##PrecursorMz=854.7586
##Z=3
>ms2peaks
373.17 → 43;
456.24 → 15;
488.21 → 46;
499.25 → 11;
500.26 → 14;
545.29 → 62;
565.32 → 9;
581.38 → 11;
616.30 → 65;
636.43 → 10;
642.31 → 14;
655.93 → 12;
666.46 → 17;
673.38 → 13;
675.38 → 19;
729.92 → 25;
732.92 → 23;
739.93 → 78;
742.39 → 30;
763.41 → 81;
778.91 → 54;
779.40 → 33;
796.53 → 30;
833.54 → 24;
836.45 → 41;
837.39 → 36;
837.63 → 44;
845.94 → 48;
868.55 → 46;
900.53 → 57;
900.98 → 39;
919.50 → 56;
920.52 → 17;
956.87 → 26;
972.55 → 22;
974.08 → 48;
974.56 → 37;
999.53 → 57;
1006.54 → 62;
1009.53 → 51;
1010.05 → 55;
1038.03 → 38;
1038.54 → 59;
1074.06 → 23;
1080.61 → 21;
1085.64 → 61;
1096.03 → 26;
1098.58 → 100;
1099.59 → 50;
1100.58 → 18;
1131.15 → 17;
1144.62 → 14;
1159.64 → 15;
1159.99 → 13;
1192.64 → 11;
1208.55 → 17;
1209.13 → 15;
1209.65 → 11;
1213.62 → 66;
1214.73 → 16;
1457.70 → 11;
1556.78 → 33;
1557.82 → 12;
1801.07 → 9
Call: LGPEALTWMVDPFVSGVFAGDPEK
Confidence: 0.99
Mods: none; Chemical formula: C119H176N26O35S; Theoretical neutral mass: 2561.2512 Da; Share of listed intensity explained: 56%; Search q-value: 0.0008; Precursor neutral mass: 2561.254 Da
Assigned peaks:
- y(3)+, 373.17
- y(4)+, 488.21
- b(9)++, 500.26
- y(5)+, 545.29
- b(6)+, 581.38
- y(6)+, 616.30
- b(12)++, 655.93
- y(13)-H2O++, 666.46
- y(13)++, 675.38
- y(14)++, 732.92
- y(7)+, 763.41
- b(14)++, 778.91
- b(8)+, 868.55
- b(17)++, 900.53
- y(9)+, 919.50
- y(9)+ iso1, 920.52
- b(18)++, 974.08
- b(9)+, 999.53
- y(10)+, 1006.54
- b(19)++, 1009.53
- b(20)++, 1038.03
- b(10)-H2O+, 1080.61
- b(10)+, 1098.58
- b(10)+ iso1, 1099.59
- b(23)++, 1208.55
- b(11)+, 1213.62
- b(11)+ iso1, 1214.73
- b(13)+, 1457.70
- b(14)+, 1556.78
- b(14)+ iso1, 1557.82

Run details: Sample details: organism: Sulfobacillus thermosulfidooxidans; strain: DSM 9293; genome: GCF_900176145.1; material: planktonic cells. Cleaved with trypsin. Mass spectrometer used: LTQ Orbitrap Elite. The fragment scans are low resolution (about ±0.5 m/z).